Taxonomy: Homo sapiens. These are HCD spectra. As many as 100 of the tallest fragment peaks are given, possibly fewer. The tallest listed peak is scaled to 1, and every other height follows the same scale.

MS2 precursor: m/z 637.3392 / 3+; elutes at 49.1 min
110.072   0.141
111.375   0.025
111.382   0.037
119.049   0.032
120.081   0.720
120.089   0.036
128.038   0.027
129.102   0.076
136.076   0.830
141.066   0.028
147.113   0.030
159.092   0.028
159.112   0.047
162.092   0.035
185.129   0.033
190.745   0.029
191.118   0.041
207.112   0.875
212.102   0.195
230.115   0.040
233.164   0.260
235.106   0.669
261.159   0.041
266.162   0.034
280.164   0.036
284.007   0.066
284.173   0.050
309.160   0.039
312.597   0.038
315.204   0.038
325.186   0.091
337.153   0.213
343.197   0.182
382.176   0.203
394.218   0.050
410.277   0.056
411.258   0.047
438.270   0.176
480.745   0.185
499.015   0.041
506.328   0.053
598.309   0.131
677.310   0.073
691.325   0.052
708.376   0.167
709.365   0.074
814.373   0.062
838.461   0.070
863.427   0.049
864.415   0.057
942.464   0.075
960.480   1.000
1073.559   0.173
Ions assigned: 147.113 is y1, 284.173 is y2, 598.309 is y4, 863.427 is y6, 960.480 is y7, 480.745 is y7^2, 1073.559 is y8, 708.376 is y12^2, 838.461 is y14^2, 235.106 is b2, 382.176 is b3, 129.102 is y1-H2O, 266.162 is y2-H2O, 394.218 is y3-H2O, 207.112 is a2, 185.129 is int. AL, 212.102 is int. GTA-H2O, 230.115 is int. GTA, 233.164 is int. FL-CO, 261.159 is int. FL, 343.197 is int. LGTA, 814.373 is int. PHQWQH, 110.072 is immonium H, 120.081 is immonium F, 136.076 is immonium Y, 159.092 is immonium W
Suggested sequence: YAFLGTALLPHQWQHK
Certainty: 99%
Molecular formula: C92H132N24O21; Calculated mass: 1908.9999 Da; Precursor error: -2.2 ppm; Explained intensity: 80%; Species: Homo sapiens; Order not shown by the fragments: Y1-A2, G5-L8, H11-Q12, W13-Q14